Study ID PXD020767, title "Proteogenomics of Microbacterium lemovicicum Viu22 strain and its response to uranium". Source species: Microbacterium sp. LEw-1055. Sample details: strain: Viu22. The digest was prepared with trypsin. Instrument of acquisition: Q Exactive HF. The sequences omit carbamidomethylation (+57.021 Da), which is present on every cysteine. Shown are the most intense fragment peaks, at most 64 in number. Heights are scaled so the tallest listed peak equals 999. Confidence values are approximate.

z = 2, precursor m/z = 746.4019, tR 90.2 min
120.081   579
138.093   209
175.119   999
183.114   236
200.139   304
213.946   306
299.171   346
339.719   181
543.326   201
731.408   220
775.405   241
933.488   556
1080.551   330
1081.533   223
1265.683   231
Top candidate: QVALFSATMPASIR
Confidence: 0.90
Mods: none
Formula: C66H110N18O19S
Matched intensity: 69%
Bonds covered: 6 of 13
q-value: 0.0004
Peak annotations: 120.081 immonium F | 175.119 y1 | 200.139 a2 | 299.171 b3 | 543.326 y5 | 775.405 y7 | 933.488 y9 | 1080.551 y10